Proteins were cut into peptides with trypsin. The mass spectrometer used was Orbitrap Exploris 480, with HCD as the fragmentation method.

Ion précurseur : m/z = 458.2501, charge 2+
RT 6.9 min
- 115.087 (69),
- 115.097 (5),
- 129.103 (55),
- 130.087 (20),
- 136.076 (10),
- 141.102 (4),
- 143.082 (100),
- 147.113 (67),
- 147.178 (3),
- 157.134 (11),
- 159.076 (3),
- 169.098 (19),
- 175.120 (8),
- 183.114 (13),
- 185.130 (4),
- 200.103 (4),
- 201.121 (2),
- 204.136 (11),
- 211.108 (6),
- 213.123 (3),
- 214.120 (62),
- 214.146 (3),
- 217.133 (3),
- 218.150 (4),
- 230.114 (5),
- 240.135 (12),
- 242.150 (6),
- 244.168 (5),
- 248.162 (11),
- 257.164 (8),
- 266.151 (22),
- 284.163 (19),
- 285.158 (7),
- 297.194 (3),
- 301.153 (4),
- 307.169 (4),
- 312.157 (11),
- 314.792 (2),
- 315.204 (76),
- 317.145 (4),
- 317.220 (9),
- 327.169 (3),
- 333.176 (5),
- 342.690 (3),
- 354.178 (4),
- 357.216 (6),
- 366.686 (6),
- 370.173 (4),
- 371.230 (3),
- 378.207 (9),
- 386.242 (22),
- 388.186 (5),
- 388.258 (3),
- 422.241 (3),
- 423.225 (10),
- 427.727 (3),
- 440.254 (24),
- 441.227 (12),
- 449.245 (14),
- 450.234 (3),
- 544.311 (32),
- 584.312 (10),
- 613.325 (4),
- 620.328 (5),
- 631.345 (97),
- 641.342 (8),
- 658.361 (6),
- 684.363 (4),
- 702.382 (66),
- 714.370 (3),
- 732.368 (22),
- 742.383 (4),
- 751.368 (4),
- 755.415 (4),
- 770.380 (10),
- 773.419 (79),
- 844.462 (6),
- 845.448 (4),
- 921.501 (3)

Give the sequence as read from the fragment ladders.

Precursor m/z 458.2501 at 2+ works out to 914.486 Da neutral mass.

y series, C-terminal end first, starting from the mass of water plus a proton (19.018):
y1 147.113: +128.095 = K
y2 218.150: +71.037 = A
y3 315.204: +97.054 = P
y4 386.242: +71.038 = A
y6 544.311: +158.069 = a gap (could be A + S, or G + T, in either order)
y7 631.345: +87.034 = S
y8 702.382: +71.037 = A
y9 773.419: +71.037 = A
y10 844.462: +71.043 = A
MH+ - last y ion: 71.03 = A

b series (read from the N-terminus; start 1.007, a proton):
b2 143.082: +142.075 = perhaps A + A
b3 214.120: +71.038 = A
b4 285.158: +71.038 = A

Reading, N- to C-terminus: AAAAS(158.069 Da)APAK (unresolved stretches are given as masses).

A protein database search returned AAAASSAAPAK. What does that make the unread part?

158.069 Da is SA, whose residues add up to 158.069.
Whole peptide: calculated 914.482 Da, measured 914.486.

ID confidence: firm
Identified fragments:
147.11	y1
218.15	y2
315.20	y3
386.24	y4
544.31	y6
631.35	y7
702.38	y8
773.42	y9
844.46	y10
143.08	b2
214.12	b3
285.16	b4
129.10	y1-18
130.09	y1-17
297.19	y3-18
440.25	y5-17
307.17	y7-18^2
342.69	y8-18^2
755.42	y9-18
378.21	y9-18^2
354.18	b5-18
115.09	a2
257.16	a4
449.25	prec-18^2
141.10	int AP-28
159.08	int AS
169.10	int AP
230.11	int AAS
240.14	int AAP
301.15	int AAAS
317.15	int AASS
327.17	int SAAP